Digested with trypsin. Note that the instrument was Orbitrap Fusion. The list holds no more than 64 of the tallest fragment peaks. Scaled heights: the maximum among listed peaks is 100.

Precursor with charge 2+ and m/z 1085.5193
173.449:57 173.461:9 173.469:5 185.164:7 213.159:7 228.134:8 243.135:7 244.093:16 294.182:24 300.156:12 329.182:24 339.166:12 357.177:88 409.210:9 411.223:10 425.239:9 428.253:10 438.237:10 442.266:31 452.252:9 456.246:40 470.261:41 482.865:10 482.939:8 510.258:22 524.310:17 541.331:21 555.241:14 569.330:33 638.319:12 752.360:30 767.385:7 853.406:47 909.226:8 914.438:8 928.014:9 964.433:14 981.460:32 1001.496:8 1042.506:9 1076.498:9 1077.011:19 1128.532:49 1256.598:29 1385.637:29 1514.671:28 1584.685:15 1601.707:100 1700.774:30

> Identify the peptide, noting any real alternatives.
LGGEIVSEEQFQTNQTDFK (confidence 99%)

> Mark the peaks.
int. IV-CO (185.164); int. IV (213.159); b3 (228.134); int. EI (243.135); int. GGE (244.093); y2 (294.182); int. GEI (300.156); a4 (329.182); b4-H2O (339.166); b4 (357.177); y3 (409.210); a5 (442.266); b5-H2O (452.252); b5 (470.261); y4 (510.258); b6 (569.330); y5 (638.319); y6 (752.360); b8-H2O (767.385); y7 (853.406); b9 (914.438); y8-NH3 (964.433); y8 (981.460); b10 (1042.506); precursor-NH3^2+ (1077.011); y9 (1128.532); y10 (1256.598); y11 (1385.637); y12 (1514.671); y13-NH3 (1584.685); y13 (1601.707); y14 (1700.774)

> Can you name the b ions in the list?
b3, b4, b5, b6, b9 and b10.

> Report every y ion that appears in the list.
y2, y3, y4, y5, y6, y7, y8, y9, y10, y11, y12, y13 and y14.

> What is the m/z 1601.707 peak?
The ion at m/z 1601.707 is y13, corresponding to the last 13 residues (SEEQFQTNQTDFK), charge 1+.